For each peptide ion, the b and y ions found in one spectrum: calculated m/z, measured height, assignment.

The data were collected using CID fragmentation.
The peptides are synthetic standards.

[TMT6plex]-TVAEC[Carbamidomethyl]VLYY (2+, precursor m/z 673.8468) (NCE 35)
345.145 30 y2
458.229 7 y3
501.323 7 b3
630.366 3 b4
790.397 3 b5
889.465 30 b6
1002.549 100 b7
1165.612 3 b8

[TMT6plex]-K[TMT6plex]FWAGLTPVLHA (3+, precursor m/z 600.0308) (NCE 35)
227.114 8 y2
340.198 3 y3
460.792 2 b3++
496.310 3 b4++
524.821 3 b5++
536.319 2 y5
581.363 10 b6++
631.887 46 b7++
680.413 1 b8++
729.947 81 b9++
786.489 100 b10++
807.472 1 y8
1161.719 1 b6
1262.766 3 b7

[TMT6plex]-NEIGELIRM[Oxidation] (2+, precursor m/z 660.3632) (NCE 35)
473.256 29 b2
548.323 14 y4
577.840 100 b8++
586.340 14 b3
772.404 29 b5
847.471 14 y7
885.488 29 b6
998.572 14 b7

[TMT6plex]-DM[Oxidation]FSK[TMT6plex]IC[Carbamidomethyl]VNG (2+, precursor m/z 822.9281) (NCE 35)
345.197 40 b1
449.181 3 y4
460.265 1 y6++
492.233 6 b2
503.781 2 y7++
542.299 16 b5++
562.265 3 y5
577.315 2 y8++
598.841 27 b6++
639.301 9 b3
650.833 18 y9++
678.856 65 b7++
726.333 14 b4
728.391 100 b8++
785.412 94 b9++
919.523 11 y6
1006.555 17 y7
1083.591 4 b5
1153.624 11 y8
1196.675 8 b6
1300.659 16 y9
1455.774 1 b8

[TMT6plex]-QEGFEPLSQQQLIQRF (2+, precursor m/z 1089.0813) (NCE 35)
358.229 2 b1
450.246 2 y3
487.271 5 b2
544.293 3 b3
563.330 2 y4
676.414 3 y5
691.361 4 b4
804.473 2 y6
820.404 20 b5
910.471 3 y15++
917.457 5 b6
932.531 4 y7
1006.542 29 b15++
1030.541 8 b7
1060.590 100 y8
1117.573 46 b8
1147.622 6 y9
1245.631 1 b9
1357.759 28 y11
1373.690 3 b10
1486.801 4 y12
1501.748 3 b11
1614.833 3 b12
1633.870 1 y13
1690.891 8 y14
1727.917 2 b13
1819.934 3 y15

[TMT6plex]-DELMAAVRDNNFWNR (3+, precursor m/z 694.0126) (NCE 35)
289.162 4 y2
345.197 19 b1
368.680 4 y5++
425.701 2 y6++
474.240 21 b2
475.241 16 y3
483.215 2 y7++
558.308 18 b8++
561.265 4 y8++
587.324 30 b3
610.800 3 y9++
615.821 82 b9++
622.310 11 y4
646.318 6 y10++
672.843 100 b10++
681.837 20 y11++
718.364 29 b4
729.864 55 b11++
736.353 10 y5
747.357 11 y12++
789.401 76 b5
803.398 96 b12++
850.395 42 y6
860.439 52 b6
868.420 52 y14++
896.438 33 b13++
953.459 79 b14++
959.507 14 b7
965.422 27 y7
1115.608 2 b8
1230.635 4 b9

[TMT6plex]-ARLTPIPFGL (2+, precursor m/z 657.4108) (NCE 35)
301.207 1 b1
336.192 6 y3
384.750 2 b5++
433.245 51 y4
441.292 19 b6++
457.308 2 b2
489.819 35 b7++
563.353 47 b8++
570.393 4 b3
591.863 46 b9++
643.381 5 y6
671.440 6 b4
744.429 1 y7
768.493 1 b5
881.577 100 b6
1013.614 1 y9
1125.698 2 b8

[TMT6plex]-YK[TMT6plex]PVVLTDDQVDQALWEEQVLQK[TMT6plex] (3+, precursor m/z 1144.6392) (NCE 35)
376.276 23 y1
473.810 6 b4++
487.298 10 y6++
504.334 20 y2
579.886 1 b6++
617.418 15 y3
630.410 6 b7++
644.859 10 y8++
687.924 15 b8++
701.401 4 y9++
716.487 18 y4
736.919 3 y10++
745.437 24 b9++
750.491 8 b2
800.948 4 y11++
809.466 11 b10++
844.545 11 y5
847.544 3 b3
859.000 23 b11++
907.996 11 y13++
916.514 49 b12++
946.613 4 b4
972.025 17 y14++
973.588 15 y6
980.543 28 b13++
1016.062 55 b14++
1029.539 14 y15++
1045.681 8 b5
1072.604 100 b15++
1102.631 35 y7
1158.765 3 b6
1165.643 18 b16++
1230.165 46 b17++
1243.652 8 y19++
1259.813 3 b7
1288.710 45 y8
1293.187 7 y20++
1294.686 24 b18++
1358.715 28 b19++
1374.840 4 b8
1401.794 17 y9
1408.250 34 b20++
1464.792 35 b21++
1472.831 14 y10
1489.867 3 b9
1520.342 13 y22++
1528.821 42 b22++
1600.890 3 y11
1617.925 6 b10
1715.917 3 y12
1716.994 7 b11
1814.985 6 y13
1832.021 6 b12
1943.044 1 y14
1960.079 3 b13

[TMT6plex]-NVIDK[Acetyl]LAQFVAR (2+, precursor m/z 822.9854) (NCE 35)
344.213 18 b1
345.224 5 y3
443.282 21 b2
477.795 5 b6++
487.793 2 y8++
492.293 5 y4
513.313 7 b7++
545.306 2 y9++
556.366 16 b3
577.343 3 b8++
601.848 3 y10++
620.352 9 y5
650.877 16 b9++
651.382 3 y11++
671.393 75 b4
691.389 19 y6
700.411 4 b10++
735.930 5 b11++
804.473 42 y7
841.498 25 b5
954.582 20 b6
974.578 100 y8
1025.619 18 b7
1089.605 32 y9
1153.678 15 b8
1202.689 37 y10
1300.746 9 b9
1301.758 16 y11
1399.815 5 b10
1470.852 8 b11

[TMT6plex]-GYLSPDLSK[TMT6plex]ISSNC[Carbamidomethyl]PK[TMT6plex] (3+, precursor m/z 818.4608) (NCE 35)
376.276 23 y1
450.255 12 b2
473.328 30 y2
563.339 19 b3
633.359 12 y3
650.371 26 b4
696.408 12 y8++
710.416 37 b9++
739.924 16 y9++
747.424 12 b5
766.958 26 b10++
796.466 100 y10++
810.474 16 b11++
834.434 7 y5
853.990 9 b12++
862.451 56 b6
902.506 40 y12++
911.012 19 b13++
921.466 28 y6
946.022 23 y13++
975.535 7 b7
991.027 26 b14++
1002.564 26 y14++
1034.550 12 y7
1039.553 5 b15++
1062.567 2 b8
1084.095 9 y15++
1478.840 19 y9

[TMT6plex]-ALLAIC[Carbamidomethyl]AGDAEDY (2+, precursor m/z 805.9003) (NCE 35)
297.108 5 y2
301.207 5 b1
414.291 7 b2
426.151 5 y3
497.188 6 y4
527.375 19 b3
598.413 28 b4
612.215 4 y5
669.236 15 y6
711.497 100 b5
740.273 22 y7
871.527 30 b6
900.304 62 y8
942.564 27 b7
999.586 9 b8
1013.388 17 y9
1084.425 16 y10
1114.613 19 b9
1185.650 13 b10
1197.509 5 y11
1310.593 2 y12
1314.693 14 b11
1429.719 3 b12

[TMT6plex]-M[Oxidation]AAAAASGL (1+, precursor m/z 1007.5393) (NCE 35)
377.206 10 b1
448.243 10 b2
519.280 26 b3
590.317 39 b4
631.341 2 y8
661.354 73 b5
732.391 100 b6
819.423 86 b7
876.445 31 b8

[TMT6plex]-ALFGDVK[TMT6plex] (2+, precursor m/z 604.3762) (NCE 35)
301.207 26 b1
376.276 15 y1
414.291 26 b2
475.344 100 y2
561.360 20 b3
590.371 9 y3
618.381 4 b4
647.393 24 y4
733.408 98 b5
794.461 34 y5
832.477 9 b6
907.545 20 y6

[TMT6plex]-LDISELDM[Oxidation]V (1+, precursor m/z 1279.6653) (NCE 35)
458.281 14 b2
571.365 8 b3
658.397 8 b4
787.440 22 b5
900.524 23 b6
1015.551 100 b7
1162.586 19 b8